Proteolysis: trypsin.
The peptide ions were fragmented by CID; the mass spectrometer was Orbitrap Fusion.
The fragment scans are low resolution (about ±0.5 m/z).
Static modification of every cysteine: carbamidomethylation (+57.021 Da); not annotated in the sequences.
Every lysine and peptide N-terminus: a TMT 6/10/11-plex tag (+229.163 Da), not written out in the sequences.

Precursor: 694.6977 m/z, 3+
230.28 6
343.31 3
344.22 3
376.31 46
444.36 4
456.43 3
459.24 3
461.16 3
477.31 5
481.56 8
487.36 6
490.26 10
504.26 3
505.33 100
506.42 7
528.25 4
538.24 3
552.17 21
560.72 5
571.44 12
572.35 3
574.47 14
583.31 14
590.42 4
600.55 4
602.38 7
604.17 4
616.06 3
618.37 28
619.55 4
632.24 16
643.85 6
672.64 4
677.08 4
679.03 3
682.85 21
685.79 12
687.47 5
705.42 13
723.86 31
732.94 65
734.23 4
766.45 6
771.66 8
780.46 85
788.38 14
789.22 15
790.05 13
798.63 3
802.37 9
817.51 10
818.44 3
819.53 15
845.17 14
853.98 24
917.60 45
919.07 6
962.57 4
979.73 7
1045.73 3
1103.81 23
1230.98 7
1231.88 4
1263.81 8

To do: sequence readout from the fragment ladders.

Precursor m/z = 694.6977, charge = 3+, neutral mass = 2081.071 Da.

Here is the y series, read from the C-terminus and starting from water plus a proton (19.018):
y1 376.31: +357.29 = K(+229.16)
y2 505.33: +129.02 = E
y3 618.37: +113.04 = L/I
y4 705.42: +87.05 = S
y5 819.53: +114.11 = N
Step from the last y ion to MH+: 1262.55 = residues left unassigned

b ions, from the N-terminus, starting at a proton (1.007):
b1 343.31: +342.30 = L/I with the terminal +229.16
b2 444.36: +101.05 = T
b4 602.38: +158.02 = a gap (could be A + S, or G + T, in either order)
b5 788.38: +186.00 = W
b6 917.60: +129.22 = E

The complement of y 819.53 lies 345.96 from b 917.60: a gap (could be C(+57.02) + W, in either order)

That gives LT[158.02]WE[345.96]NSLEK; these steps do not settle the rest. Leu and Ile weigh the same, so both are written L.

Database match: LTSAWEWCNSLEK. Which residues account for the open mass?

158.02 Da is SA, whose residues add up to 158.069.
345.96 Da is WC[+57.0215], whose residues add up to 346.110.
Whole peptide: calculated 2081.066 Da, measured 2081.071.

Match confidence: near certain
Peak identities:
  376.31 y1
  505.33 y2
  618.37 y3
  705.42 y4
  819.53 y5
  490.26 y6^2+
  583.31 y7^2+
  343.31 b1
  444.36 b2
  602.38 b4
  788.38 b5
  917.60 b6
  459.24 b6^2+
  552.17 b7^2+
  632.24 b8^2+
  732.94 b10^2+
  789.22 b11^2+
  853.98 b12^2+
  487.36 y2-H2O
  687.47 y4-H2O
  802.37 y5-NH3
  723.86 b10-H2O^2+
  780.46 b11-H2O^2+
  845.17 b12-H2O^2+
  574.47 y7-H2O^2+ or a4
  506.42 y2 isotope
  619.55 y3 isotope